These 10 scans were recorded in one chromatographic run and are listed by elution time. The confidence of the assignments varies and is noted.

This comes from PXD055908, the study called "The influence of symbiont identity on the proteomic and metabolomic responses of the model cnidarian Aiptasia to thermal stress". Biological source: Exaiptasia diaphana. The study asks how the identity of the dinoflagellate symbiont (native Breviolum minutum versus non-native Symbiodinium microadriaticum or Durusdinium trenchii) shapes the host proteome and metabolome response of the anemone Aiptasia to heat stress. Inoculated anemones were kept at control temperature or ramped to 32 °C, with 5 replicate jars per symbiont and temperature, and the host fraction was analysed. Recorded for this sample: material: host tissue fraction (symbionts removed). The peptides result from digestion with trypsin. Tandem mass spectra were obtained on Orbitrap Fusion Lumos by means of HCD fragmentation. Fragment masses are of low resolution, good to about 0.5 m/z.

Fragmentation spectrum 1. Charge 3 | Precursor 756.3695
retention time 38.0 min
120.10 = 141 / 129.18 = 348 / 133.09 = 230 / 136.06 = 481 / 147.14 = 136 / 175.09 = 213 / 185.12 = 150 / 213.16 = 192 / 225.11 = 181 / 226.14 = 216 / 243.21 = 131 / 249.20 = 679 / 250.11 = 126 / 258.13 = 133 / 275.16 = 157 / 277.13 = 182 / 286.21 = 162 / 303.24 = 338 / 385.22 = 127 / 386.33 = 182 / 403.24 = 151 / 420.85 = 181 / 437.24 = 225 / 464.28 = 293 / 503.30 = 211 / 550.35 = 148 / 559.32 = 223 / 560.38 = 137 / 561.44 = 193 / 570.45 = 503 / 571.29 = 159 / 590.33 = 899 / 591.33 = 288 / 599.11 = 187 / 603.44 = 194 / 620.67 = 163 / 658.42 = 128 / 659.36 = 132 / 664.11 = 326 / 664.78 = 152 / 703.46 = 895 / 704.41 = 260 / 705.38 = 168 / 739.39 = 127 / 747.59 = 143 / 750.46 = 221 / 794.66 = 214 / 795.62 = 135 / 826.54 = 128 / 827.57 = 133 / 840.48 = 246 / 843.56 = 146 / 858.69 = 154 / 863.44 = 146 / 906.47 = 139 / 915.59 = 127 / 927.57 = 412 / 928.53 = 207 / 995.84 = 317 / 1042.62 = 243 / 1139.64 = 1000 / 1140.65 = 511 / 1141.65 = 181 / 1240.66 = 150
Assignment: YLC(cam)NKFSLTPDSHLSAEQR with an M+1 precursor [99%]
Chemical formula: C98H152N28O32S
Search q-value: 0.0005
Protein: Failed axon connections protein (A0A913XQ18)
Observed mass: 2266.087 Da (M+1 peak)
Interpreted peaks:
120.10,Imm-F
136.06,Imm-Y
175.09,y1
249.20,a2
277.13,b2
286.21,y2-NH3
303.24,y2
420.85,y7++
437.24,b3
464.28,y8++
503.30,y4
561.44,y10-H2O++
570.45,y10++
590.33,y5
591.33,y5 iso1
664.11,y17+++
703.46,y6
704.41,y6 iso1
794.66,y14++
826.54,b6
840.48,y7
858.69,y15++
915.59,y16++
927.57,y8
928.53,y8 iso1
995.84,y17++
1042.62,y9
1139.64,y10
1140.65,y10 iso1
1240.66,y11

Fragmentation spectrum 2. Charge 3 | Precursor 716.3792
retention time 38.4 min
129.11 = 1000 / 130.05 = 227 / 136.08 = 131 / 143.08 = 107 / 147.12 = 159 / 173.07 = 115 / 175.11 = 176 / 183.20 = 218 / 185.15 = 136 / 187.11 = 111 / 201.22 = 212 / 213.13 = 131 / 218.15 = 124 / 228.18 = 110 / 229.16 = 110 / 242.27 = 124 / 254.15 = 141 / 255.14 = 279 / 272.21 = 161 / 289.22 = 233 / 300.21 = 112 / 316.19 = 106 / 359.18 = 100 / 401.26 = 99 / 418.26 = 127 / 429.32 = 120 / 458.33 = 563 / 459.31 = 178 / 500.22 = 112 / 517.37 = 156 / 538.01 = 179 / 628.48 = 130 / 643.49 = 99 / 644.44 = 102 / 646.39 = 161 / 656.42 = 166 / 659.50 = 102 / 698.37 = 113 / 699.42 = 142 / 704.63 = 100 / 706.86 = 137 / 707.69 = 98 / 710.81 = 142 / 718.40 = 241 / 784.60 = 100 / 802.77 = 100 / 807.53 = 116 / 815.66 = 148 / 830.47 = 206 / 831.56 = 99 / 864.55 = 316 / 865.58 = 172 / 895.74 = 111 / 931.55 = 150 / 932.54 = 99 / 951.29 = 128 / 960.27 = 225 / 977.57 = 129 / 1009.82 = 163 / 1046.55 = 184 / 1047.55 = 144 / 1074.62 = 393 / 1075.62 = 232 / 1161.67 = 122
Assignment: KVEGELKSTQDTLAEVEAAK with an M+1 precursor [98%]
Chemical formula: C91H156N24O35
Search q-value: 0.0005
Observed mass: 2146.116 Da (M+1 peak)
Interpreted peaks:
129.11,y1-H2O
147.12,y1
218.15,y2
228.18,b2
272.21,y3-NH3 or b5++
289.22,y3
359.18,y7++
401.26,y4-NH3
418.26,y4
517.37,y5
646.39,y6
656.42,b6
699.42,y7-H2O
784.60,b7
802.77,y15++
815.66,b15++
830.47,y8
831.56,y8 iso1
864.55,b16++
895.74,y17++
931.55,y9
932.54,y9 iso1
960.27,y18++
1009.82,y19++
1046.55,y10
1047.55,y10 iso1

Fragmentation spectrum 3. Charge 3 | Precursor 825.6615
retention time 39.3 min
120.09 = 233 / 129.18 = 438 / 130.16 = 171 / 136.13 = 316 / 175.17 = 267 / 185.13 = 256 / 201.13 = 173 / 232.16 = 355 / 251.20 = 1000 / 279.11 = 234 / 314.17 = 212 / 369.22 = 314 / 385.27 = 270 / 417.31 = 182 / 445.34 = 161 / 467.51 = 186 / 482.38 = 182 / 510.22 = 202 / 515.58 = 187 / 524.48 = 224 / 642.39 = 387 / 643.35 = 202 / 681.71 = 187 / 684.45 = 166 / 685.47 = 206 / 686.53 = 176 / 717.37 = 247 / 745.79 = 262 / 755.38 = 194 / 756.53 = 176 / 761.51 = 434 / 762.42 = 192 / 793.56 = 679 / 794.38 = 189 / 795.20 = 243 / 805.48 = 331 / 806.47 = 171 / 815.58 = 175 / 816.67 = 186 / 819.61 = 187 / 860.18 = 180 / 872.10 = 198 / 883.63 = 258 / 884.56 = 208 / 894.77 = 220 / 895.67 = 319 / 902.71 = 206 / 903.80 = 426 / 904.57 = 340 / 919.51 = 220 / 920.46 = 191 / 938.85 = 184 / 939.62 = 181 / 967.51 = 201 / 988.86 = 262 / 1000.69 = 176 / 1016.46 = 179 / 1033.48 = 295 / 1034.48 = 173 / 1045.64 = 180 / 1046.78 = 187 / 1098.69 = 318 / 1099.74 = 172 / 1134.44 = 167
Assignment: DYSDEVHC(cam)GAC(cam)FNNYC(cam)LHGR with an M+1 precursor [99%]
Chemical formula: C102H144N32O35S3
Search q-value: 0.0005
Protein: MAM and LDL-receptor class A domain-containing protein 1-like (A0A913XHN7)
Observed mass: 2473.963 Da (M+1 peak)
Interpreted peaks:
120.09,Imm-F
136.13,Imm-Y
175.17,y1
185.13,y3++
232.16,y2
251.20,a2
279.11,b2
369.22,y3
482.38,y4
642.39,y5
643.35,y5 iso1
805.48,y6
806.47,y6 iso1
819.61,p-H2O+++
883.63,y14++
919.51,y7
1016.46,y8-NH3
1033.48,y8
1034.48,y8 iso1
1098.69,y18++
1134.44,b10

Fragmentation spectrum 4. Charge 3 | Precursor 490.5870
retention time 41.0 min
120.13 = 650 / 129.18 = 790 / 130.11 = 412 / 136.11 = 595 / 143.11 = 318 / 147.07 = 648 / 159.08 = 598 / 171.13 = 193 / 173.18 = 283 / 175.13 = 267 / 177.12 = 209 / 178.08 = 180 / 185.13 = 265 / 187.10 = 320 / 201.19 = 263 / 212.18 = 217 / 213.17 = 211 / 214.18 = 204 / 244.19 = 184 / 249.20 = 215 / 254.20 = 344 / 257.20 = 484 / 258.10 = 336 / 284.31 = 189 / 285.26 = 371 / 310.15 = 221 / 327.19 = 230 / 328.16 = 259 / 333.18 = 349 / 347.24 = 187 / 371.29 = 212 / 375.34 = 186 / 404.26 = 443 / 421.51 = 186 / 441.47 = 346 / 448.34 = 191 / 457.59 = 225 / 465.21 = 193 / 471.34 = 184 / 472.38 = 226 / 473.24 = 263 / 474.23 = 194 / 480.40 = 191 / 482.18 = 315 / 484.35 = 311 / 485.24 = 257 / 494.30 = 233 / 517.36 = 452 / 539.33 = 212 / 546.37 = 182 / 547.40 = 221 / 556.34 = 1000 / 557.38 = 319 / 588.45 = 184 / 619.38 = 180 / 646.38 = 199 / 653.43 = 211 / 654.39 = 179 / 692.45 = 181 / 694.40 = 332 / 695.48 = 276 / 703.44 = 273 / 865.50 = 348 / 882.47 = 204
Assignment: (cam)-NRIDPNDALAWK [45%]; alternatively NRID(cam)PNDALAWK [20%]; alternatively other [35%]
Observed mass: 1468.739 Da
Interpreted peaks (first sequence):
129.18,y1-H2O
147.07,y1
159.08,Imm-W
327.19,b5++
328.16,b2
333.18,y2
375.34,b6-H2O++
404.26,y3
517.36,y4
539.33,b4-NH3
556.34,b4
557.38,b4 iso1
588.45,y5
653.43,b5 or b11-H2O++
703.44,y6
882.47,b7

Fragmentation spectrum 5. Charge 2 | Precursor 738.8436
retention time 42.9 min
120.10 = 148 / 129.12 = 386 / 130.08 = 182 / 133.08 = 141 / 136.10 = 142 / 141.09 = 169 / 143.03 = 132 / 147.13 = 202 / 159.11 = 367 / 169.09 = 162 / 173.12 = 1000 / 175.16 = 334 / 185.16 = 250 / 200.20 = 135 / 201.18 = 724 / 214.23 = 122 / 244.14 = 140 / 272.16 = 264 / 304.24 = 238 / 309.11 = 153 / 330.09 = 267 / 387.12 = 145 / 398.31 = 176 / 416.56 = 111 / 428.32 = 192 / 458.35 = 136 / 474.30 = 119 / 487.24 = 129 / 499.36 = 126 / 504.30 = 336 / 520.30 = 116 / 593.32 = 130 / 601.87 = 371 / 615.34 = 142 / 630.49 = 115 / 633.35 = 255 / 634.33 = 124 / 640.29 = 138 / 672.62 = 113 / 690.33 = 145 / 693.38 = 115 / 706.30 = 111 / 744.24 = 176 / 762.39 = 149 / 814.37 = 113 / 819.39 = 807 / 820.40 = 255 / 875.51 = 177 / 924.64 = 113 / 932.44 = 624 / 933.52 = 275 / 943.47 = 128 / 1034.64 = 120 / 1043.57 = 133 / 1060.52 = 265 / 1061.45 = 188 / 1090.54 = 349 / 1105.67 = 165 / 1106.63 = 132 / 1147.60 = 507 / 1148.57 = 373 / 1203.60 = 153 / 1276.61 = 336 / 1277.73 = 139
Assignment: SLESQLEE(cam)AEER [40%]; alternatively SLESQLE(cam)EAEER [35%]; alternatively other [25%]
Observed mass: 1475.673 Da
Interpreted peaks (first sequence):
173.12,a2
175.16,y1
201.18,b2
304.24,y2
330.09,b3
487.24,y4-NH3
504.30,y4
640.29,b6-H2O
690.33,y5
819.39,y6
820.40,y6 iso1
932.44,y7
933.52,y7 iso1
1060.52,y8
1061.45,y8 iso1
1147.60,y9
1148.57,y9 iso1
1276.61,y10
1277.73,y10 iso1

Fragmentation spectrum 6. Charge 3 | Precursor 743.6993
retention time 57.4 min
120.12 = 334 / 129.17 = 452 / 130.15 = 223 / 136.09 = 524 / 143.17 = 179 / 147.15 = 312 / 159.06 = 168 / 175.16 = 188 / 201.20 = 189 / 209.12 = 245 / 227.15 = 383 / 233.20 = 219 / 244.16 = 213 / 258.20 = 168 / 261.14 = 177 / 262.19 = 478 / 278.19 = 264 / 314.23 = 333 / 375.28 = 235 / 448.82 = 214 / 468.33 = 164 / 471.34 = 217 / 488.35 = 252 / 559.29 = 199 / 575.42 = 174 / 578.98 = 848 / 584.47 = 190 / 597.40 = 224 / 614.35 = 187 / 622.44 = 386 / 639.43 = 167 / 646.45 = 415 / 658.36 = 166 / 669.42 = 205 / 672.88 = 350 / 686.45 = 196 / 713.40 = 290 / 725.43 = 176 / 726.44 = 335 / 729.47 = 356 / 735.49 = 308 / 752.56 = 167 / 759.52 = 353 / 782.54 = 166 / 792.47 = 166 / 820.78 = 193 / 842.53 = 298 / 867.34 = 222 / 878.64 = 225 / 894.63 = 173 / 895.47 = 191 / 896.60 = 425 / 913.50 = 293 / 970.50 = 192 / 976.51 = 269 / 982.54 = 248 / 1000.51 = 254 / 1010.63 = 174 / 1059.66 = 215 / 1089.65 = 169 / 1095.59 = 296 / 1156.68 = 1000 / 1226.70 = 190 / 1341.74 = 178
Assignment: YNAFTQSIDVIENKDDLSR with an M+1 precursor [99%]
Chemical formula: C96H150N26O35
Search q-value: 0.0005
Protein: phenylalanine 4-monooxygenase (A0A913X3U7)
Observed mass: 2228.076 Da (M+1 peak)
Interpreted peaks:
120.12,Imm-F
136.09,Imm-Y
175.16,y1
244.16,y2-H2O
261.14,b2-NH3
262.19,y2
278.19,b2
375.28,y3
597.40,b5
725.43,b6
752.56,y13++
867.34,y15++
976.51,y8
1089.65,y9

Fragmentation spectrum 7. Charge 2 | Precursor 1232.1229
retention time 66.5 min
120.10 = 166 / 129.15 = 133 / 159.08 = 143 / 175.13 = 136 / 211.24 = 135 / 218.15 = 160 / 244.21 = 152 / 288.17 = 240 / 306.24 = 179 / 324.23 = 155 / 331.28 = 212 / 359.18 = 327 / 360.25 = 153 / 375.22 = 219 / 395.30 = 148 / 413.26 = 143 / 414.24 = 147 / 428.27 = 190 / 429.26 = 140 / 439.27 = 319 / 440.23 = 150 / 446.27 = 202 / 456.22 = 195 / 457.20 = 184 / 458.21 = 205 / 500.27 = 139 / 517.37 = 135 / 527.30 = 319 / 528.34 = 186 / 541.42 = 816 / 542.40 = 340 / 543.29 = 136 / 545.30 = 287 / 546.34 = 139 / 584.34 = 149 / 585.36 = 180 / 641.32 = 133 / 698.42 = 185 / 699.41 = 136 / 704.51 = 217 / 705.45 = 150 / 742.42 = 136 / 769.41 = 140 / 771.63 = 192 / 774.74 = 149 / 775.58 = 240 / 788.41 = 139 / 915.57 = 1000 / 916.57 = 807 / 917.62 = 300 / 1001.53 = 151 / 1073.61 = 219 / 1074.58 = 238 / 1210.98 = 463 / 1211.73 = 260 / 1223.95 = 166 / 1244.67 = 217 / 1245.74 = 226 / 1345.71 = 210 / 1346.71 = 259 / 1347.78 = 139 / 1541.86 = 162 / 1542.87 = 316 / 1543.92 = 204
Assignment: GFTASVGWDPVTGNGTPNYPLLAK with an M+1 precursor [90%]
Chemical formula: C113H168N28O34
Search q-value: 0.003
Protein: Tripeptidyl-peptidase 1 (A0A913XXA2)
Observed mass: 2462.231 Da (M+1 peak)
Interpreted peaks:
120.10,Imm-F
129.15,y1-H2O
159.08,Imm-W
218.15,y2
288.17,b3-H2O
306.24,b3
331.28,y3
359.18,b4-H2O
446.27,b5-H2O
541.42,y5
542.40,y5 iso1
545.30,b6-H2O
546.34,b6-H2O iso1
704.51,y6
771.63,y15++
788.41,b8-H2O
915.57,y8
1073.61,y10
1244.67,y12
1345.71,y13
1541.86,y15

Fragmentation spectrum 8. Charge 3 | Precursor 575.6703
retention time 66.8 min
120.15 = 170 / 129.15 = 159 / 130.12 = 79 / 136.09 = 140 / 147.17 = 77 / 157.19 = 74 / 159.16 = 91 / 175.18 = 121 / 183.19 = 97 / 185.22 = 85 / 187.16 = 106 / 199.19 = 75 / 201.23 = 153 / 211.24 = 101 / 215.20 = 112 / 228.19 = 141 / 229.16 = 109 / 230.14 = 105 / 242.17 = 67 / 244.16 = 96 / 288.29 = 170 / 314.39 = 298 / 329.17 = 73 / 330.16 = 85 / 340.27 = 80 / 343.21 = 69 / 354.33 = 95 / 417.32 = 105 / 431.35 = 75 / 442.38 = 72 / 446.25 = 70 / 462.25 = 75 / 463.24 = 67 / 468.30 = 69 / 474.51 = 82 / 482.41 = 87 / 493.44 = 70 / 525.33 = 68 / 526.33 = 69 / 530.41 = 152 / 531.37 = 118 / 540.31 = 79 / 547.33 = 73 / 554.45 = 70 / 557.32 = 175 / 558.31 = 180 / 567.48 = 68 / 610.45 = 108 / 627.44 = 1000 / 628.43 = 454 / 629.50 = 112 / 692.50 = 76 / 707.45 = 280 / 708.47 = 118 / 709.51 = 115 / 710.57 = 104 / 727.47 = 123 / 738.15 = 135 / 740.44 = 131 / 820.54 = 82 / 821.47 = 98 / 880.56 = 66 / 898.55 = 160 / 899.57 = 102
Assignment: VQTIDLGVGTIPLEIR with an M+1 precursor [99%]
Chemical formula: C77H134N20O24
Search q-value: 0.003
Protein: Methanethiol oxidase (A0A913X4R7)
Observed mass: 1723.989 Da (M+1 peak)
Interpreted peaks:
157.19,y1-H2O
175.18,y1
228.19,b2
288.29,y2
314.39,y5++
329.17,b3
417.32,y3
530.41,y4
557.32,b5
610.45,y5-NH3
627.44,y5
628.43,y5 iso1
727.47,b7
740.44,y6
880.56,y8-H2O
898.55,y8
899.57,y8 iso1

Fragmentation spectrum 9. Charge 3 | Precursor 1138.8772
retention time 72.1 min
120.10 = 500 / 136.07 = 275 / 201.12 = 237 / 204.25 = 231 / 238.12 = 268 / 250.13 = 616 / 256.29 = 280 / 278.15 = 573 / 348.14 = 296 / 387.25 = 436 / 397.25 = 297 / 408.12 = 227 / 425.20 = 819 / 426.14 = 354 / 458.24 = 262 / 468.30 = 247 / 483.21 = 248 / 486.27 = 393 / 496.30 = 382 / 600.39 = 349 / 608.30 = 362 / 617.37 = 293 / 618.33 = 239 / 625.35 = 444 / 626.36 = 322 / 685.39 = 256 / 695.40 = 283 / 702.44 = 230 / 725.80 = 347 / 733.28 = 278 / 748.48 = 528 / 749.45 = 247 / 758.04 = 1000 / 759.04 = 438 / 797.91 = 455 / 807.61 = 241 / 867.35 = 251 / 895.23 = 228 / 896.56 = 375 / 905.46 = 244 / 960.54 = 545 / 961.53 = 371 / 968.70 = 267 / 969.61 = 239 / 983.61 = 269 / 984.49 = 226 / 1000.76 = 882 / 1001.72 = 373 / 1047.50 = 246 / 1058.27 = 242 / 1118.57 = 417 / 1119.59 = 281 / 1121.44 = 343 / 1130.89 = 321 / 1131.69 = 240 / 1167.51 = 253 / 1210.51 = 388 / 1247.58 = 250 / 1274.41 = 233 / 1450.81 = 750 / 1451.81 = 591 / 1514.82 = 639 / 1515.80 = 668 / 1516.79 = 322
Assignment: NYFAEIEQSAFNPASMVPGIEASPDKM(ox)LQGR with an M+1 precursor [95%]
Chemical formula: C149H229N39O49S2
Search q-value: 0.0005
Protein: Catalase (A0A913WTG8)
Observed mass: 3413.610 Da (M+1 peak)
Interpreted peaks:
120.10,Imm-F
136.07,Imm-Y
250.13,a2
278.15,b2
397.25,a3
408.12,b3-NH3
425.20,b3
468.30,a4
496.30,b4
608.30,b5-NH3
625.35,b5
748.48,y6
749.45,y6 iso1
758.04,y14++
807.61,y15++
867.35,b7
960.54,y8
961.53,y8 iso1
1000.76,y19++
1047.50,y9
1118.57,y10
1119.59,y10 iso1
1130.89,y21++
1210.51,y23++
1247.58,y11
1274.41,y24++
1514.82,y14
1515.80,y14 iso1

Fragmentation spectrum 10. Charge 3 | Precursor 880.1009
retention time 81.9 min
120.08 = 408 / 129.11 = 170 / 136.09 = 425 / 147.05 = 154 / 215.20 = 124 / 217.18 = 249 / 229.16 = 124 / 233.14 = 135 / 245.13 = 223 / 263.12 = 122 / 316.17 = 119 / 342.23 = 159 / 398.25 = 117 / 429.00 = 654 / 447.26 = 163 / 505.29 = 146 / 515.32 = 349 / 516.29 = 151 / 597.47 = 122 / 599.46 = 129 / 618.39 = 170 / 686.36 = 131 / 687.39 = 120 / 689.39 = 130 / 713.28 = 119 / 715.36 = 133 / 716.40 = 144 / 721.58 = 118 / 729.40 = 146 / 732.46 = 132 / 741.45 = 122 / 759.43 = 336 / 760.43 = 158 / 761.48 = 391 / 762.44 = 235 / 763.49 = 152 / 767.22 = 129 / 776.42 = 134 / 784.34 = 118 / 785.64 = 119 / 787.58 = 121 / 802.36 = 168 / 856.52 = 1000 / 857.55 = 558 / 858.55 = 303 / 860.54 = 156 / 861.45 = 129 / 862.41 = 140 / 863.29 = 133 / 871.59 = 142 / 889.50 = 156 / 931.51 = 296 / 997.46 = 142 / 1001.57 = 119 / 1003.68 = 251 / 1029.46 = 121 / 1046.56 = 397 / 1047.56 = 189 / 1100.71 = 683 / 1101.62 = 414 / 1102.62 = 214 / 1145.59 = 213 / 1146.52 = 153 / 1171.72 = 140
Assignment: DATGC(cam)ILAEDVYSAAPFPPFPASIK with an M+1 precursor [99%]
Chemical formula: C121H181N27O37S
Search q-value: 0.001
Protein: MoaB/Mog domain-containing protein (A0A913XT15)
Observed mass: 2637.281 Da (M+1 peak)
Interpreted peaks:
120.08,Imm-F
136.09,Imm-Y
147.05,y1
429.00,y8++
505.29,b5
515.32,y5
516.29,y5 iso1
618.39,b6
689.39,b13-H2O++
759.43,y7
760.43,y7 iso1
802.36,b8
856.52,y8
857.55,y8 iso1
931.51,b9
1003.68,y9
1046.56,b10
1047.56,b10 iso1
1100.71,y10
1101.62,y10 iso1
1145.59,b11
1146.52,b11 iso1
1171.72,y11